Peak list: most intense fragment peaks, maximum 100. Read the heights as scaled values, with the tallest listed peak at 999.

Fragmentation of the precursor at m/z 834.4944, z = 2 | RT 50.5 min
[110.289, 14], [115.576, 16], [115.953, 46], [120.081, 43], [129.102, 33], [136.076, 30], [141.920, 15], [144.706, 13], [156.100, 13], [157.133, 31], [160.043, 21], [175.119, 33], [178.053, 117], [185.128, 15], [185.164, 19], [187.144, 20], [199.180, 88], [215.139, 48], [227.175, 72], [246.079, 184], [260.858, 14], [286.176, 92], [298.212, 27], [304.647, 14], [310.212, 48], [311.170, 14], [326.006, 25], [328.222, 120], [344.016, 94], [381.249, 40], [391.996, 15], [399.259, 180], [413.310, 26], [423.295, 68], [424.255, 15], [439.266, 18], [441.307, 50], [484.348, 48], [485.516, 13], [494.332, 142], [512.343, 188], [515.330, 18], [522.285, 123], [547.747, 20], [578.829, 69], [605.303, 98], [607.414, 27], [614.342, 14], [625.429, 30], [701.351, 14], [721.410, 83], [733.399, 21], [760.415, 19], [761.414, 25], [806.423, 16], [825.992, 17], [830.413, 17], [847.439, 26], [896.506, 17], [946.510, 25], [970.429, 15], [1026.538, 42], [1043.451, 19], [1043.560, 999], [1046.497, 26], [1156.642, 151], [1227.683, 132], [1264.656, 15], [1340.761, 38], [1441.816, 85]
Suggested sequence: LITLAIPVNKPGRFE, probability 0.99
Modifications: none
Formula: C78H130N20O20
Mass error: -1.7 ppm
Intensity explained: 78%
Cleavages seen: 9 of 14
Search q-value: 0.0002
Stretches of unproven order: P11-E15
Peak annotations:
- y5, 605.30
- y6, 733.40
- y7, 847.44
- y8, 946.51
- y9, 1043.56
- y9^2+, 522.29
- y10, 1156.64
- y10^2+, 578.83
- y11, 1227.68
- y11^2+, 614.34
- y12, 1340.76
- y13, 1441.82
- y13^2+, 721.41
- b2, 227.18
- b3, 328.22
- b4, 441.31
- b5, 512.34
- b6, 625.43
- y7-NH3, 830.41
- y9-NH3, 1026.54
- b3-H2O, 310.21
- b4-H2O, 423.30
- b5-H2O, 494.33
- b6-H2O, 607.41
- a2, 199.18
- a4, 413.31
- a5, 484.35
- int(LA-CO), 157.13
- int(LA), 185.13
- int(IT-CO), 187.14
- int(IT), 215.14
- int(TLA), 286.18
- int(LAI), 298.21
- int(PVN), 311.17
- int(AIPV), 381.25
- int(ITLA), 399.26
- int(IPVN), 424.26
- int(PVNK), 439.27
- imm. F, 120.08

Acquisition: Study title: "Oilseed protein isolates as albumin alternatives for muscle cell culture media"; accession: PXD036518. Conditions of this sample: organism: Glycine max; material: soybean protein isolate; extract: alkaline extraction, acid precipitation, soluble at pH 7.2, ultrafiltration 3 kDa. Protein cleavage by trypsin. The peptide ions were fragmented by HCD; the mass spectrometer was Orbitrap Exploris 480.